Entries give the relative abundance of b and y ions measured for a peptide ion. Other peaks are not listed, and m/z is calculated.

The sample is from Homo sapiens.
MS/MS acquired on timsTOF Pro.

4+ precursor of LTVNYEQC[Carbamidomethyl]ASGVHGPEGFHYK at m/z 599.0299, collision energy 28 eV
310.176 | 99% "y2",
428.250 | 50% "b4",
447.235 | 53% "y3",
536.254 | 47% "y9 2+",
591.314 | 74% "b5",
614.299 | 37% "y11 2+",
651.325 | 76% "y5",
657.815 | 85% "y12 2+",
693.333 | 68% "y13 2+",
720.356 | 64% "b6",
773.349 | 100% "y14 2+",
780.367 | 27% "y6",
837.378 | 70% "y15 2+",
848.415 | 42% "b7",
877.420 | 36% "y7",
934.442 | 29% "y8",
983.431 | 5% "y17 2+",
1008.445 | 13% "b8",
1040.453 | 39% "y18 2+",
1071.501 | 44% "y9"

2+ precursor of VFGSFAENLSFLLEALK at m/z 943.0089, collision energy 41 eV
260.197 | 100% "y2",
304.166 | 70% "b3",
391.198 | 69% "b4",
460.277 | 91% "y4",
538.266 | 66% "b5",
686.445 | 58% "y6",
738.346 | 67% "b7",
920.545 | 50% "y8",
1052.505 | 39% "b10",
1147.672 | 70% "y10",
1199.573 | 48% "b11",
1276.715 | 28% "y11"

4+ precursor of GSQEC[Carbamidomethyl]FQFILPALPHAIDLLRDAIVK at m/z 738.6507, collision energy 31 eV
402.162 | 33% "b4",
464.303 | 100% "y8 2+",
562.193 | 54% "b5",
709.261 | 57% "b6",
730.933 | 70% "y13 2+",
822.993 | 28% "y15 2+",
837.320 | 23% "b7",
871.520 | 54% "y16 2+",
928.062 | 78% "y17 2+",
984.388 | 46% "b8",
984.604 | 56% "y18 2+",
1058.138 | 6% "y19 2+",
1122.167 | 58% "y20 2+"

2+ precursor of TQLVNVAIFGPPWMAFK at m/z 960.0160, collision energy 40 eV
294.181 | 47% "y2",
343.198 | 42% "b3",
365.218 | 75% "y3",
442.266 | 100% "b4",
496.259 | 69% "y4",
556.309 | 42% "b5",
655.377 | 52% "b6",
726.414 | 61% "b7",
779.391 | 72% "y6",
839.499 | 33% "b8",
876.444 | 65% "y7",
933.465 | 58% "y8",
1043.588 | 27% "b10",
1080.534 | 50% "y9",
1193.618 | 15% "y10",
1264.655 | 52% "y11"